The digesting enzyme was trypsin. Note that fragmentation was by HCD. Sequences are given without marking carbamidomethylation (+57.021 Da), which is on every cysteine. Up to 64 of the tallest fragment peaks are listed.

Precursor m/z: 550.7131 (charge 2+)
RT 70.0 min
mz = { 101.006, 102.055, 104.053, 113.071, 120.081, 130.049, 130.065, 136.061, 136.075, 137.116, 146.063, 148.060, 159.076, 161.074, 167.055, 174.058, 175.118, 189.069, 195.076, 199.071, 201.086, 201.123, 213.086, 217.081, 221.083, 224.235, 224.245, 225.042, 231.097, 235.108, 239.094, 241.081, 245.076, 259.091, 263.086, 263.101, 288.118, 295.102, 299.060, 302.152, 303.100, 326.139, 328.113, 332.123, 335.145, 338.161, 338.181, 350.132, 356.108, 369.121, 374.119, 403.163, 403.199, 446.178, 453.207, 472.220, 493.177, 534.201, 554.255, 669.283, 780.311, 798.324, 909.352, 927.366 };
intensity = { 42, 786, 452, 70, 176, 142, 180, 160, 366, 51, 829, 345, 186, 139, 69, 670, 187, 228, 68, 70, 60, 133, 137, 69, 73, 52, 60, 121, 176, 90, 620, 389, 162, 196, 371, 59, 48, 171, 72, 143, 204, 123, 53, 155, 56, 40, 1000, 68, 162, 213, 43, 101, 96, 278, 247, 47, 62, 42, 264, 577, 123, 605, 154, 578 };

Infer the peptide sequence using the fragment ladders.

With a charge of 2+, the precursor at m/z 550.7131 amounts to 1099.412 Da as a neutral molecule.

y ladder, starting at 19.018 for water plus a proton, read from the C-terminus:
y1 175.118: +156.100 = R
y2 338.181: +163.063 = Y
y3 453.207: +115.026 = D
y4 554.255: +101.048 = T
y5 669.283: +115.028 = D
y6 798.324: +129.041 = E
y7 927.366: +129.042 = E
Mass difference, last y ion to MH+: 173.05 = M with the terminal +42.01

b fragments, read from the N-terminus, starting with one proton (1.007):
b1 174.058: +173.051 = M with the terminal +42.01
b2 303.100: +129.042 = E

Spectrum assigned to (ac)-MEEDTDYR (calc. 1099.413 Da).

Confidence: 99%
Identified fragments: y1 at 175.118 | y2 at 338.181 | y3 at 453.207 | y4 at 554.255 | y5 at 669.283 | y5 2+ at 335.145 | y6 at 798.324 | y7 at 927.366 | b1 at 174.058 | b2 at 303.100 | y5-H2O 2+ at 326.139 | y6-H2O at 780.311 | y7-H2O at 909.352 | a1 at 146.063 | int DT-H2O at 199.071 | int DT at 217.081 | int EE-CO at 231.097 | int EE-H2O at 241.081 | int ED at 245.076 | int EE at 259.091 | int EED-H2O at 356.108 | int EED at 374.119 | Imm-E at 102.055 | Imm-M at 104.053 | Imm-Y at 136.075